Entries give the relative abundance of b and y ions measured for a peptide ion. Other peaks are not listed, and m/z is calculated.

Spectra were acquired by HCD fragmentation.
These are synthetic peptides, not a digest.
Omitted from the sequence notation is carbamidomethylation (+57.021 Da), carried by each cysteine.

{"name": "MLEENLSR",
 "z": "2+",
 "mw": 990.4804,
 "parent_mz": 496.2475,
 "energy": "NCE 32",
 "mzs": [175.119,245.132,262.151,374.174,375.235,430.727,489.278,618.321,730.344,747.363,860.447],
 "intensities": [17,16,8,3,4,2,16,30,3,100,29],
 "ann": ["y1+","b2+","y2+","b3+","y3+","y7++","y4+","y5+","b6+","y6+","y7+"]}

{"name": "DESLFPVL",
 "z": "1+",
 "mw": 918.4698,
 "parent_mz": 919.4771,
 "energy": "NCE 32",
 "mzs": [132.102,231.170,245.077,328.223,332.109,445.193,475.292,592.261,689.314,788.383],
 "intensities": [1,16,38,100,81,13,26,3,1,1],
 "ann": ["y1+","y2+","b2+","y3+","b3+","b4+","y4+","b5+","b6+","b7+"]}

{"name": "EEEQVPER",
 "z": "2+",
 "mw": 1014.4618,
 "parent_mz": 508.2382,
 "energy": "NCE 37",
 "mzs": [175.119,250.645,259.092,304.162,401.214,500.283,516.194,628.341,757.384,886.427],
 "intensities": [29,1,7,4,100,27,2,20,23,2],
 "ann": ["y1+","y4++","b2+","y2+","y3+","y4+","b4+","y5+","y6+","y7+"]}

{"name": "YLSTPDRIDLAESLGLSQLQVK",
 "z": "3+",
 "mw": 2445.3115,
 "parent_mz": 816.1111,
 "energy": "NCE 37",
 "mzs": [147.113,244.166,246.181,277.155,374.240,487.324,615.382,702.414,815.499,872.520,985.604,991.549,1061.526,1072.636,1174.610,1201.679,1245.647,1374.690,1461.722],
 "intensities": [47,13,39,67,36,44,17,80,31,100,15,10,64,12,28,11,26,26,18],
 "ann": ["y1+","y4++","y2+","b2+","y3+","y4+","y5+","y6+","y7+","y8+","y9+","y18++","b9+","y10+","b10+","y11+","b11+","b12+","b13+"]}

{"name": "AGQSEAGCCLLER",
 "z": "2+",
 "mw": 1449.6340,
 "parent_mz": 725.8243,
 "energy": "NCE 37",
 "mzs": [129.066,175.119,257.124,304.162,344.156,417.246,425.699,454.210,473.199,530.330,544.236,690.360,850.391,907.412,978.450,1107.492,1194.524],
 "intensities": [27,43,20,19,8,20,2,1,2,11,1,24,20,99,100,39,62],
 "ann": ["b2+","y1+","b3+","y2+","b4+","y3+","y6++","y7++","b5+","y4+","b6+","y5+","y6+","y7+","y8+","y9+","y10+"]}

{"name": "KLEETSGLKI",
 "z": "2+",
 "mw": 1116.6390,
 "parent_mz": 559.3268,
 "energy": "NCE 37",
 "mzs": [132.102,242.186,260.197,371.229,373.281,430.302,493.779,500.271,517.334,601.319,618.382,688.351,745.373,747.425,858.457,876.467,986.552,989.551],
 "intensities": [11,39,100,15,9,15,1,11,15,9,19,5,45,19,69,68,5,38],
 "ann": ["y1+","b2+","y2+","b3+","y3+","y4+","b9++","b4+","y5+","b5+","y6+","b6+","b7+","y7+","b8+","y8+","b9+","y9+"]}

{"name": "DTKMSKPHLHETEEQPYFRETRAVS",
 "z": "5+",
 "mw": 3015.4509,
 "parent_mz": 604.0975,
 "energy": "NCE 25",
 "mzs": [106.050,217.082,409.216,435.552,463.232,469.235,483.262,512.249,555.263,564.793,571.613,588.303,597.949,613.320,652.824,660.313,677.349,703.348,741.870,767.870,776.045,806.392,832.391,856.916,896.420],
 "intensities": [6,3,8,7,4,9,2,9,15,4,3,7,35,100,5,3,15,4,19,8,4,9,14,6,4],
 "ann": ["y1+","b2+","y10+++","b11+++","b8++","b12+++","y8++","b13+++","b14+++","y9++","y14+++","b10++","b15+++","y10++","b11++","y16+++","y11++","b12++","y12++","b13++","y19+++","y13++","b14++","y14++","b15++"]}

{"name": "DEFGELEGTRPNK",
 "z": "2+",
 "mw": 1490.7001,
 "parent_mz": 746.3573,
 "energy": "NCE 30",
 "mzs": [147.113,245.077,261.156,358.208,392.145,401.214,449.167,457.756,514.310,522.278,550.788,578.209,615.357,624.323,672.379,688.844,691.293,801.421,820.336,877.357,914.505,978.405,1043.548,1100.569,1134.506,1247.638,1345.602],
 "intensities": [6,80,2,27,20,2,20,8,14,6,30,28,13,100,92,25,9,88,4,1,76,1,20,60,17,16,3],
 "ann": ["y1+","b2+","y2+","y3+","b3+","y7++","b4+","y8++","y4+","y9++","y10++","b5+","y5+","y11++","y6+","y12++","b6+","y7+","b7+","b8+","y8+","b9+","y9+","y10+","b10+","y11+","b12+"]}